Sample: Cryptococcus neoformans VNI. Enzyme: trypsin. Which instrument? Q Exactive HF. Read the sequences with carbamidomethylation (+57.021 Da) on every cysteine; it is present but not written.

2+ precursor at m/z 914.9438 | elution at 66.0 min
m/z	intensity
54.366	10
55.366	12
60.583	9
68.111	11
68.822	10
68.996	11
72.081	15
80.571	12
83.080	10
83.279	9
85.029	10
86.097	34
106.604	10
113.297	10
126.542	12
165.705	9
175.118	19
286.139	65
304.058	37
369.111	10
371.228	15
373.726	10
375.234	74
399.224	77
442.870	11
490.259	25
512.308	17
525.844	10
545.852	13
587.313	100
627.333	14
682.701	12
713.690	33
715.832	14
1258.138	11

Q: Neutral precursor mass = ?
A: 1827.873 Da, found by subtracting 1.00728 from the m/z and multiplying the difference by 2.

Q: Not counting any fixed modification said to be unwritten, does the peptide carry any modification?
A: Negative.

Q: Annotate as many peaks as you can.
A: 86.097 is imm L/I, 175.118 is y1, 286.139 is b3, 371.228 is a4, 375.234 is y3, 399.224 is b4, 490.259 is y4, 512.308 is b5, 587.313 is y5, 627.333 is b6, 715.832 is y13^2

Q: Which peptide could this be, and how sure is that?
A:
1. GDIIIDGGNSHYPDSIR [0.99]